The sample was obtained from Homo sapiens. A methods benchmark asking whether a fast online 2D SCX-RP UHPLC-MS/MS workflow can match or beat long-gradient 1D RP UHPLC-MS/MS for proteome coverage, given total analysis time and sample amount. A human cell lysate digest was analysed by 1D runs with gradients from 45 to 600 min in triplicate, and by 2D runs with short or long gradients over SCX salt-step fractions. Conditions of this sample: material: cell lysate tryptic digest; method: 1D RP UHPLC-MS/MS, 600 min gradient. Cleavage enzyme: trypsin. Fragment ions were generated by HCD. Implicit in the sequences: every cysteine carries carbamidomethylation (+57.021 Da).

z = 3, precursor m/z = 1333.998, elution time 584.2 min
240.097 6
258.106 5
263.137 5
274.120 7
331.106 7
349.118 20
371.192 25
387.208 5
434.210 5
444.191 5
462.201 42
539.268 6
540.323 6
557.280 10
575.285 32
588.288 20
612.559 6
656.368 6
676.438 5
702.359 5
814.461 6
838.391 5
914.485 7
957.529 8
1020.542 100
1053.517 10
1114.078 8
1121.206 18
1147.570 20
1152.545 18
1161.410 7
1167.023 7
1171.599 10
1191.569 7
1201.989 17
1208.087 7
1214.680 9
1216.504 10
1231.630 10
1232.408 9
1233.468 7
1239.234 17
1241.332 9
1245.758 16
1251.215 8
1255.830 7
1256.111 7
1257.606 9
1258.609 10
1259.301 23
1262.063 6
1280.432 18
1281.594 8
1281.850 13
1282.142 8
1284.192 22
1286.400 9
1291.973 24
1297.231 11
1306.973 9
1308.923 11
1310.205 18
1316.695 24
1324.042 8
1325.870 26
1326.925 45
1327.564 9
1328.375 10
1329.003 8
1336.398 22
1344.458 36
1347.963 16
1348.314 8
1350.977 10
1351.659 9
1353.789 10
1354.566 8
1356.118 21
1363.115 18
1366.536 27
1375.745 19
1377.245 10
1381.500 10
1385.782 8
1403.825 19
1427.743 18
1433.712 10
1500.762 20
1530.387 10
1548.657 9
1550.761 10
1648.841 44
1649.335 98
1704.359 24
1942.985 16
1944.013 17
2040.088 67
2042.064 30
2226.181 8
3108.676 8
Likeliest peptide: STCLLQPTSSALVN(deam)ATEWPPFVVTLDEVELIHFER
Reliability: 0.80
Matched peaks: 331.106 [b3-H2O], 349.118 [b3], 387.208 [internal CLL], 434.210 [y3-NH3], 444.191 [b4-H2O], 462.201 [b4], 557.280 [b5-H2O], 575.285 [b5], 588.288 [y4], 814.461 [y6], 914.485 [y15-H2O++], 1020.542 [y17++], 1171.599 [y9], 1427.743 [y24++], 1500.762 [y12], 1649.335 [y29++], 1704.359 [y30-H2O++], 2040.088 [y17], 2226.181 [y18]